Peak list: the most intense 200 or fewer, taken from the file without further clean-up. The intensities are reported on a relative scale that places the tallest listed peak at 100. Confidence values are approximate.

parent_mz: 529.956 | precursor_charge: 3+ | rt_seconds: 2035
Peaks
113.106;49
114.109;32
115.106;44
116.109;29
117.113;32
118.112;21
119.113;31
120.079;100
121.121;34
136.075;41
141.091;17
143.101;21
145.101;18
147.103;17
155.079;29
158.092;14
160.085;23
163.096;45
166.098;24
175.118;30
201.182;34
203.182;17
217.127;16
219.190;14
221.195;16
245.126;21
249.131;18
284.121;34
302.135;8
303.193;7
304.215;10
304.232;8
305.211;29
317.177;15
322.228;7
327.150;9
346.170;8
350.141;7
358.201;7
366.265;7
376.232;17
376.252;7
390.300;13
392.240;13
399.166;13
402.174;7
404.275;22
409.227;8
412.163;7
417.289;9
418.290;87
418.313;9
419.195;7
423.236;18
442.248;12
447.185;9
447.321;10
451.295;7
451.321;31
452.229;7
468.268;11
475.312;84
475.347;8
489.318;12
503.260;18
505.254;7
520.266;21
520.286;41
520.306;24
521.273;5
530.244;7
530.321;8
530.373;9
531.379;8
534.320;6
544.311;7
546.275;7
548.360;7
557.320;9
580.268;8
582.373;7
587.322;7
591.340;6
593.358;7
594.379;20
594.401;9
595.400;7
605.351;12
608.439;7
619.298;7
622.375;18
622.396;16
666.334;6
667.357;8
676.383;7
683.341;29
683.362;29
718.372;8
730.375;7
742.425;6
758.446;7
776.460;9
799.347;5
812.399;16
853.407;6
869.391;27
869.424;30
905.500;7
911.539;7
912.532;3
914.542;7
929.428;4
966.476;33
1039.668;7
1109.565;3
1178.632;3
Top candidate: [iTRAQ8plex]-LGFPGEYPFTR
Certainty: 0.90
Mods: an iTRAQ 8-plex tag on the N-terminus
Molecular formula: C69[13C]7H110N17[15N]O19
Cleavages seen: 9 of 10
Protein: Methylmalonyl-CoA mutase (TEU_11255, A0A097QWJ8)
Location: 64-74
Measured neutral mass: 1586.846 Da
Order not shown by the fragments: F9-T10
Fragment annotation: 175.12 [y1], 423.24 [y3], 520.29 [y4], 683.34 [y5], 812.40 [y6], 869.42 [y7], 966.48 [y8], 418.29 [b1], 475.31 [b2], 622.40 [b3], 776.46 [b5], 905.50 [b6], 158.09 [y1-NH3], 503.26 [y4-NH3], 666.33 [y5-NH3], 758.45 [b5-H2O], 390.30 [a1], 447.32 [a2], 594.40 [a3], 284.12 [internal PGE], 447.19 [internal PGEY], 136.08 [immonium Y], 305.21 [tag ion], 113.11 [tag reporter], 114.11 [tag reporter], 115.11 [tag reporter], 116.11 [tag reporter], 117.11 [tag reporter], 118.11 [tag reporter], 119.11 [tag reporter], 121.12 [tag reporter], 595.40 [a3 M+1]

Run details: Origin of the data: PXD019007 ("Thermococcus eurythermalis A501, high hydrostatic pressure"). Organism: Thermococcus eurythermalis. Sample details: strain: A501; material: cells; medium: Thermococcales rich medium; genome: CP008887-CP008888. Digestion protease: trypsin. The spectra were recorded on TripleTOF 5600.